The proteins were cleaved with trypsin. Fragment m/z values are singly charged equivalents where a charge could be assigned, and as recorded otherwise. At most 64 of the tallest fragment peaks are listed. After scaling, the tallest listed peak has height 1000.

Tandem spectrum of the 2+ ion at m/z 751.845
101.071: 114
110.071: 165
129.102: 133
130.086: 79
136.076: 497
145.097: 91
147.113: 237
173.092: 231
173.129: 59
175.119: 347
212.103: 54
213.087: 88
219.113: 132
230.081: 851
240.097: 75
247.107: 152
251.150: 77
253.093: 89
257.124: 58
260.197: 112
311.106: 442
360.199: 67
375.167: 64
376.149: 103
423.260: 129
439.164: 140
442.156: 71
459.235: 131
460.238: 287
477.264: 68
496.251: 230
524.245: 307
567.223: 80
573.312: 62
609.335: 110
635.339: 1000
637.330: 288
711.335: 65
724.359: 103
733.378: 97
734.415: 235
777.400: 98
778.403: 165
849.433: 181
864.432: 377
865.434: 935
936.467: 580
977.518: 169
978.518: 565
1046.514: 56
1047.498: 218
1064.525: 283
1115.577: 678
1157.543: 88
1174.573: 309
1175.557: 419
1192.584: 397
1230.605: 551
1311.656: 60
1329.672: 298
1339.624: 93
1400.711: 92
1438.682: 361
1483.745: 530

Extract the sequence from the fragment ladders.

Precursor record: m/z 751.845 | charge 2+ | neutral mass 1501.675 Da.

The y series goes from the C-terminus, and its starting value is water plus a proton (19.018):
y1 147.113: +128.095 = K
y2 260.197: +113.084 = L/I
y3 423.260: +163.063 = Y
y5 635.339: +212.079 = a mass that would fit D + P
y6 734.415: +99.076 = V
y7 849.433: +115.018 = D
y8 936.467: +87.034 = S
y9 1064.525: +128.058 = Q
y10 1192.584: +128.059 = Q
y11 1339.624: +147.040 = M(+15.99)
Spacing between the final y ion and MH+: 163.06 = Y

b series, reading in from the N-terminus, initial value a proton (1.007):
b2 311.106: +310.099 = a mass that would fit M(+15.99) + Y
b3 439.164: +128.058 = Q
b4 567.223: +128.059 = Q

Sequence with mass gaps: YM[Oxidation]QQSDV(212.079 Da)YLK. Any L could be I.

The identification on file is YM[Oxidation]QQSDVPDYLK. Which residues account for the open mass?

212.079 Da is PD, whose residues add up to 212.080.
The peptide's calculated mass is 1501.676 Da.

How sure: near certain
Annotated peaks: y5 at 635.339; y8 at 936.467; Imm-Y at 136.076; b2 at 311.106; y10-NH3 at 1175.557; y10 at 1192.584; y10-H2O at 1174.573; y9 at 1064.525; y1 at 147.113; y6 at 734.415; y9-NH3 at 1047.498; y7 at 849.433; b2-CH4SO at 247.107; b3 at 439.164; y1-H2O at 129.102; y3 at 423.260; Imm-Q at 101.071; y2 at 260.197; int PDY at 376.149; y11 at 1339.624; b4 at 567.223; y1-NH3 at 130.086; b3-CH4SO at 375.167; y9-H2O at 1046.514